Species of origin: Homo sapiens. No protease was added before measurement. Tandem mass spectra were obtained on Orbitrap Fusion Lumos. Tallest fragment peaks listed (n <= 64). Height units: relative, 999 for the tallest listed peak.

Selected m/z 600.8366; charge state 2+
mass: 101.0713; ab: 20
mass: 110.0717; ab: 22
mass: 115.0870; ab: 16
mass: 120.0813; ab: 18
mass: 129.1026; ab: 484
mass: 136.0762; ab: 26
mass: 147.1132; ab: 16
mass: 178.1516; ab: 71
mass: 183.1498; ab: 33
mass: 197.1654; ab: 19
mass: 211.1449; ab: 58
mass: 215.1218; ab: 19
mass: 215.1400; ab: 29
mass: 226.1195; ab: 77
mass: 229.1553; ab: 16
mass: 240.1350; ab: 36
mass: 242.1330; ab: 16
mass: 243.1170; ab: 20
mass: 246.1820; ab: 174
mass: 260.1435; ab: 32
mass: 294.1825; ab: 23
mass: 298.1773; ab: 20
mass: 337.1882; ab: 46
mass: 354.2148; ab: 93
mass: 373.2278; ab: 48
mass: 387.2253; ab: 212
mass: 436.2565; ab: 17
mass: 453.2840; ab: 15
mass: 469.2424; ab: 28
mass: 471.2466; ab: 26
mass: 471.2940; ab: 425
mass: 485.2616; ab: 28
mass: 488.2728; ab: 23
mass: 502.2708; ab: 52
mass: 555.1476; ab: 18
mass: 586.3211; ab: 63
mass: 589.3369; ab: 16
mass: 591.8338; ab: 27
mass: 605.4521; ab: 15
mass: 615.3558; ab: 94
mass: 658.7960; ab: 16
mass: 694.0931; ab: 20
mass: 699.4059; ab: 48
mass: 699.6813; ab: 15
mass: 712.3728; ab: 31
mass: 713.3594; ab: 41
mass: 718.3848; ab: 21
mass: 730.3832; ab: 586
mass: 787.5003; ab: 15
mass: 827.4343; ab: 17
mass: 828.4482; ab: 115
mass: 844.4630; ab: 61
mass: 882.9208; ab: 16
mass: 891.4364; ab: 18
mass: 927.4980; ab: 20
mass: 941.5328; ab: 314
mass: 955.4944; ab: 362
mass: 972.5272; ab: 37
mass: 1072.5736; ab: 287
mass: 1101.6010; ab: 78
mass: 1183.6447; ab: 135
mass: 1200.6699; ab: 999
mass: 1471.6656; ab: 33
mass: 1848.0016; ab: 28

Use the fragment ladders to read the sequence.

The precursor sits at m/z 600.8366 with charge 2+, so the neutral mass is 1199.659 Da.

Take water plus a proton (19.018) as the start and read the y series from the C-terminus:
y2 246.1820: +227.1642 = a gap that could be K + V
y4 471.2940: +225.1120 = a gap that could be P + Q
y5 586.3211: +115.0271 = D
y6 699.4059: +113.0848 = L/I
y7 828.4482: +129.0423 = E
y8 941.5328: +113.0846 = L/I
y9 1072.5736: +131.0408 = M
Beyond the last y ion, up to the whole peptide (MH+): 128.09 = K

From a start of one proton (1.007), the b ions read from the N-terminal end:
b2 260.1435: +259.1362 = a gap that could be K + M
b3 373.2278: +113.0843 = L/I
b4 502.2708: +129.0430 = E
b5 615.3558: +113.0850 = L/I
b6 730.3832: +115.0274 = D
b7 827.4343: +97.0511 = P
b8 955.4944: +128.0601 = Q
Taking water and the last b ion from MH+ leaves 227.16 = a gap that could be K + V

Putting the steps together: KMLELDPQ[227.1642]. This is not a full sequence. I and L are not distinguished.

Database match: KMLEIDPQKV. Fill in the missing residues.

227.1642 = KV (calculated 227.163)
Its calculated mass is 1199.658 Da, and the precursor gives 1199.659.

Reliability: 0.99
Ion assignments:
101.0713	Q immonium
226.1195	internal PQ
229.1553	y2-NH3
242.1330	b2-H2O
243.1170	b2-NH3
246.1820	y2
260.1435	b2
354.2148	internal PQK
373.2278	b3
453.2840	y4-H2O
469.2424	b8-H2O++
471.2466	internal LEID
471.2940	y4
502.2708	b4
586.3211	y5
591.8338	precursor-H2O++
615.3558	b5
699.4059	y6
712.3728	b6-H2O
713.3594	b6-NH3
730.3832	b6
827.4343	b7
828.4482	y7
927.4980	a8
941.5328	y8
955.4944	b8
1072.5736	y9
1200.6699	precursor